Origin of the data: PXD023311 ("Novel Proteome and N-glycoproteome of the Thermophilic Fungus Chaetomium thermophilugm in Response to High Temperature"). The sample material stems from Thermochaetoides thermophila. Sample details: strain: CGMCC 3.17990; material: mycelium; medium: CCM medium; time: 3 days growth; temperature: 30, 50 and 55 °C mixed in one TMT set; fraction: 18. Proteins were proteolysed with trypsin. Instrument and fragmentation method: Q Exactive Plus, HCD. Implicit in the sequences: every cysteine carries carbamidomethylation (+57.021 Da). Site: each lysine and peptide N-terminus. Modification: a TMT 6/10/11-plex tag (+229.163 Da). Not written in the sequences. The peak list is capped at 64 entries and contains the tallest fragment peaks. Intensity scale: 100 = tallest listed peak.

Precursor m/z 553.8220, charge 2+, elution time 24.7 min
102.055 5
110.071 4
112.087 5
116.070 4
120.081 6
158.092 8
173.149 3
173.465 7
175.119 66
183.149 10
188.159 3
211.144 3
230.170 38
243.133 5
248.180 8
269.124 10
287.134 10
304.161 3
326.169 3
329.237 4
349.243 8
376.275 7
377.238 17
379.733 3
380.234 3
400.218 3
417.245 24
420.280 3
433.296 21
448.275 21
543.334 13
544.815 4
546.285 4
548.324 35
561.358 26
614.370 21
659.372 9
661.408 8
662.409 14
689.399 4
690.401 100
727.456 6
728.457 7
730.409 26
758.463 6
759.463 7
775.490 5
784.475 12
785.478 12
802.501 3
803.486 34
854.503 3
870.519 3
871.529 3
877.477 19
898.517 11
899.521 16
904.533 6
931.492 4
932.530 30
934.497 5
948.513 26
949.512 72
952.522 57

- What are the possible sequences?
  {"FALEIER": "99%"}

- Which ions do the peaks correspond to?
  102.055 (immonium E); 112.087 (immonium R-NH3); 120.081 (immonium F); 158.092 (y1-NH3); 175.119 (y1); 230.170 (tag ion); 243.133 (LE internal); 287.134 (y2-NH3); 304.161 (y2); 349.243 (a1); 377.238 (b1); 400.218 (y3-NH3); 417.245 (y3); 420.280 (a2); 448.275 (b2); 544.815 (parent-H2O++); 546.285 (y4); 561.358 (b3); 659.372 (y5); 662.409 (a4); 690.401 (b4); 730.409 (y6); 775.490 (a5); 785.478 (b5-H2O); 803.486 (b5); 904.533 (a6); 932.530 (b6)

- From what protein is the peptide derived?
  Transcription factor BYE1 (CTHT_0064100, G0SEK8, Chaetomium thermophilum), residues 350 to 356.

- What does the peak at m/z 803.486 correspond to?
  The signal at m/z 803.486 corresponds to b5, namely the first 5 residues (FALEI), charge 1+.